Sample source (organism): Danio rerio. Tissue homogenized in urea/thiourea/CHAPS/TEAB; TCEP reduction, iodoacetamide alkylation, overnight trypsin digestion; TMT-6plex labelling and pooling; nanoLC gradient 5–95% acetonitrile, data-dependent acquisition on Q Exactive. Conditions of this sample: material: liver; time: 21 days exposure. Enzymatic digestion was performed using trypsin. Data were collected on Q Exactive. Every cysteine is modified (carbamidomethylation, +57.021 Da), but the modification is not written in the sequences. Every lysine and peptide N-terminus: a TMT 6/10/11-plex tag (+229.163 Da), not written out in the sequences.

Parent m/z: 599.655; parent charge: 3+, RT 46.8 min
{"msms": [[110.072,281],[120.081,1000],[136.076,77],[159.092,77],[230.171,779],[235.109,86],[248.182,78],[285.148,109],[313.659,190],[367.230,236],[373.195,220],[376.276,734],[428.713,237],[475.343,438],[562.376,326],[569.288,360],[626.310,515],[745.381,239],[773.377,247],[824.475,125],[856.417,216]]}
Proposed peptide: HSDGFTVDFSVK
Probability correct: 99%
Other contenders: none close
Chemical formula: C76[13C]8H127N17[15N]2O24; Explained intensity: 93%; Backbone bonds with an ion: 8 of 11; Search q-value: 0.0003; Neutral mass: 1795.943 Da; Cleavage: one end was not made by the enzyme; Residues the ladder does not order: S2-D3, T6-V7, D8-F9
Peak identities: 110.072 is imm(H); 120.081 is imm(F); 230.171 is tag ion; 235.109 is internal FS; 285.148 is b3++; 313.659 is b4++; 367.230 is b1; 376.276 is y1; 428.713 is b6-H2O++; 475.343 is y2; 562.376 is y3; 569.288 is b3; 626.310 is b4; 745.381 is a5; 773.377 is b5; 824.475 is y5; 856.417 is b6-H2O